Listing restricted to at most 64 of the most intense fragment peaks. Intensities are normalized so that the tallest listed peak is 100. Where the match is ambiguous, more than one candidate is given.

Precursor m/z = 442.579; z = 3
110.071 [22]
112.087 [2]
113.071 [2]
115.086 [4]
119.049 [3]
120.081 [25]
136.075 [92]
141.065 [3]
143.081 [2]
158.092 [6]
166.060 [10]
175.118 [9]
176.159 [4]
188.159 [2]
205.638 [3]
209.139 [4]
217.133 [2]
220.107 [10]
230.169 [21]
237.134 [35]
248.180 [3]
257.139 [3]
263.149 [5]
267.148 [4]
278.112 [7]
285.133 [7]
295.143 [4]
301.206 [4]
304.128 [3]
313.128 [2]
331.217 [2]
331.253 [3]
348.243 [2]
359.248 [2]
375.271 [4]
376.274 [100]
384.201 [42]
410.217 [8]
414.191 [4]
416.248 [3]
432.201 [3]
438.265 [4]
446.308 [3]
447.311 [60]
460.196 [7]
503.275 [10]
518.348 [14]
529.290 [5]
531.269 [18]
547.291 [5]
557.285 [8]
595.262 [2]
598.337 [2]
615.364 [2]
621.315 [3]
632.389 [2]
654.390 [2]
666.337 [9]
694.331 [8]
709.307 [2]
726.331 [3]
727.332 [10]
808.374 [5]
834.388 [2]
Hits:
* VHFFYNAAK(tmt) (99%)
Molecular formula: C62[13C]4H93N14[15N]O14 | Calculated monoisotopic mass: 1324.7131 Da | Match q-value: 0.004 | Species: Nematostella vectensis
Fragment annotation:
110.071 [22] <Imm-H>
112.087 [2] <?>
113.071 [2] <?>
115.086 [4] <int(AA-CO)>
119.049 [3] <?>
120.081 [25] <Imm-F>
136.075 [92] <Imm-Y>
141.065 [3] <?>
143.081 [2] <int(AA)>
158.092 [6] <?>
166.060 [10] <?>
175.118 [9] <?>
176.159 [4] <?>
188.159 [2] <?>
205.638 [3] <?>
209.139 [4] <a2>
217.133 [2] <?>
220.107 [10] <?>
230.169 [21] <whole tag>
237.134 [35] <b2>
248.180 [3] <?>
257.139 [3] <int(HF-CO)>
263.149 [5] <?>
267.148 [4] <int(FF-CO)>
278.112 [7] <int(YN)>
285.133 [7] <int(HF)>
295.143 [4] <int(FF)>
301.206 [4] <?>
304.128 [3] <?>
313.128 [2] <?>
331.217 [2] <?>
331.253 [3] <?>
348.243 [2] <?>
359.248 [2] <y1-NH3>
375.271 [4] <?>
376.274 [100] <y1>
384.201 [42] <b3>
410.217 [8] <?>
414.191 [4] <?>
416.248 [3] <?>
432.201 [3] <int(HFF)>
438.265 [4] <?>
446.308 [3] <?>
447.311 [60] <y2>
460.196 [7] <?>
503.275 [10] <a4>
518.348 [14] <y3>
529.290 [5] <?>
531.269 [18] <b4>
547.291 [5] <?>
557.285 [8] <?>
595.262 [2] <int(HFFY)>
598.337 [2] <?>
615.364 [2] <y4-NH3>
621.315 [3] <?>
632.389 [2] <y4>
654.390 [2] <?>
666.337 [9] <a5>
694.331 [8] <b5>
709.307 [2] <?>
726.331 [3] <?>
727.332 [10] <?>
808.374 [5] <b6>
834.388 [2] <?>

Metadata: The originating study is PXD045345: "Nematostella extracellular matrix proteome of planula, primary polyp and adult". The sample was obtained from Nematostella vectensis. Sample details: material: decellularized mesoglea (extracellular matrix). Digestion protease: trypsin. Tandem mass spectra were obtained on Q Exactive.